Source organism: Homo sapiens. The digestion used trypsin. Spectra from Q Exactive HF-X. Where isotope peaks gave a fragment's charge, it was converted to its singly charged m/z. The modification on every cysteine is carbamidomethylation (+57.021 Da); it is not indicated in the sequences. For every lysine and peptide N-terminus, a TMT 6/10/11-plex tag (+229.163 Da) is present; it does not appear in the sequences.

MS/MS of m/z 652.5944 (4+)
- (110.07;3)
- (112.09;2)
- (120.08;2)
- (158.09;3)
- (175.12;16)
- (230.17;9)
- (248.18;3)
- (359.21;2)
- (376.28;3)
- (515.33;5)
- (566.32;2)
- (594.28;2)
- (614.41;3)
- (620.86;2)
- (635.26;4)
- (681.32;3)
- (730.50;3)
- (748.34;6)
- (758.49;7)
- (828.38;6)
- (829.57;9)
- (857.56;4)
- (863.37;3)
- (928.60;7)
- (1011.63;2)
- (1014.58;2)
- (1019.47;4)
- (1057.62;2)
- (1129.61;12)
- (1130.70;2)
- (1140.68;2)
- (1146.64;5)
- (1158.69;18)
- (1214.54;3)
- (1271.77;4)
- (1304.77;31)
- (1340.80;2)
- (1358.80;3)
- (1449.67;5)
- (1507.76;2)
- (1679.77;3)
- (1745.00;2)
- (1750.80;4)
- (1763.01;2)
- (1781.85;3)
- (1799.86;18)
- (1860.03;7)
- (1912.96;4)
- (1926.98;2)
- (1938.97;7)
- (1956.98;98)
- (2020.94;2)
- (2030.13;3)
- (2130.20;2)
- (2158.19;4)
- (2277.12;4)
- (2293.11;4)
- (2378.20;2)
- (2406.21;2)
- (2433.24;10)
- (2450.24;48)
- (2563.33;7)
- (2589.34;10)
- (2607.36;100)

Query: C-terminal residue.
R (arginine).

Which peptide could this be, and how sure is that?
KGNVATEISTERDLGQCDR
ID confidence: 99%
Other contenders: none

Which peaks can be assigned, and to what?
* 175.12 = y1
* 635.26 = y5
* 748.34 = y6
* 863.37 = y7
* 1019.47 = y8
* 1449.67 = y12
* 1679.77 = y14
* 1750.80 = y15
* 2020.94 = y18
* 758.49 = b3
* 857.56 = b4
* 928.60 = b5
* 1158.69 = b7
* 1271.77 = b8
* 1358.80 = b9
* 1745.00 = b12
* 1860.03 = b13
* 2030.13 = b15
* 2158.19 = b16
* 2433.24 = b18
* 158.09 = y1-NH3
* 1011.63 = b6-H2O
* 1140.68 = b7-H2O
* 1340.80 = b9-H2O
* 730.50 = a3
* 829.57 = a4
* 1130.70 = a7
* 2130.20 = a16
* 2607.36 = parent
* 112.09 = Imm-R-NH3
* 230.17 = tag ion

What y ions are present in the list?
y1, y5, y6, y7, y8, y12, y14, y15 and y18.

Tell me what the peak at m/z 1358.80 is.
It is b9 at m/z 1358.80: the first 9 residues (KGNVATEIS), charge 1+.

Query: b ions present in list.
b3, b4, b5, b7, b8, b9, b12, b13, b15, b16 and b18.

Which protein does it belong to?
Apolipoprotein B-100 (APOB, P04114), residues 196 to 214.